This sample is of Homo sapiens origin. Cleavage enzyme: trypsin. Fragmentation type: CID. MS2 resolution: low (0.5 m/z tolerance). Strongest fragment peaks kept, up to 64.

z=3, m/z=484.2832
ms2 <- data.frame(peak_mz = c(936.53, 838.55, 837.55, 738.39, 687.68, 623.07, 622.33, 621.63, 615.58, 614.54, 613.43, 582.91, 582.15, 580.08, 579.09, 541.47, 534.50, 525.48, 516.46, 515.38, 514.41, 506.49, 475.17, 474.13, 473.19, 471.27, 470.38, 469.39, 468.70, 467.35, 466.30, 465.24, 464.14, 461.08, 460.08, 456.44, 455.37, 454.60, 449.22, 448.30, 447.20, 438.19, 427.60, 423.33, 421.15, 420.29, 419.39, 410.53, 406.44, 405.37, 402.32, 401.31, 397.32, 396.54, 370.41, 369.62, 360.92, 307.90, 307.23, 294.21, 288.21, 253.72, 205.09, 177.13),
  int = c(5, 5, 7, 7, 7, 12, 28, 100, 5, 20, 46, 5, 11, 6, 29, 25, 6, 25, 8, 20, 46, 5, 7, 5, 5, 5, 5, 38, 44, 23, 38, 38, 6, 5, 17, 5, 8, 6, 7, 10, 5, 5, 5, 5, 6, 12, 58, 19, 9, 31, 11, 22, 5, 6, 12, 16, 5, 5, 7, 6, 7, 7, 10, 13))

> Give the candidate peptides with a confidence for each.
LC[Carbamidomethyl]LMGHKPILLR - fairly confident, 85%

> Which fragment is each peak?
y2 288.21, y3 401.31, b8^2 469.39, y4 514.41, y4+i 515.38, b10^2 582.15

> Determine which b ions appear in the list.
b8 and b10.

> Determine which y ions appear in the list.
y2, y3 and y4.